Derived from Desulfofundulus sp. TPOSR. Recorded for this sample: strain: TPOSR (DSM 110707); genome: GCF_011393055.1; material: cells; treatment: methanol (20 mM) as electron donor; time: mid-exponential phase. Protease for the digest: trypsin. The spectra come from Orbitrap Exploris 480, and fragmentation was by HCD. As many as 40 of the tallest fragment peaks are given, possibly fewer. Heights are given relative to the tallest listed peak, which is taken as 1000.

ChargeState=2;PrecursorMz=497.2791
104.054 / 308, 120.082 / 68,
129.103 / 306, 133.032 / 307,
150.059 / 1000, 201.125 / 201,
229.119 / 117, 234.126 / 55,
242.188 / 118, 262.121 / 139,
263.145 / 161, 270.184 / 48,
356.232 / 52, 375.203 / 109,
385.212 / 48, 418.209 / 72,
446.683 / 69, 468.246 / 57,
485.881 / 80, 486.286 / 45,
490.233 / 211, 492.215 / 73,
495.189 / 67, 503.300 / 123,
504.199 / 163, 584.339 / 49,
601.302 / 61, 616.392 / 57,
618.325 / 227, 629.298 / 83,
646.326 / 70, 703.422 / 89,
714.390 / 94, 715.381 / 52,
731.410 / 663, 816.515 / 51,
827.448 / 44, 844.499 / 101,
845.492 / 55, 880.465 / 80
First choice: IKNFLDIM
ID confidence: almost certain, 99%
Modified residues: none
Theoretical neutral mass: 992.5365 Da
Error: +7.2 ppm
Intensity explained: 65%
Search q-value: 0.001
Precursor neutral mass: 992.544 Da
Specificity: one end was not made by the enzyme
Stretches of unproven order: none
Interpreted peaks: 150.059: y1+; 263.145: y2+; 880.465: y7+; 242.188: b2+; 356.232: b3+; 503.300: b4+; 616.392: b5+; 731.410: b6+; 844.499: b7+; 714.390: b6-NH3+; 703.422: a6+; 201.125: int. LD-CO; 229.119: int. LD; 234.126: int. NF-CO; 262.121: int. NF; 375.203: int. NFL; 490.233: int. NFLD; 104.054: Imm-M; 120.082: Imm-F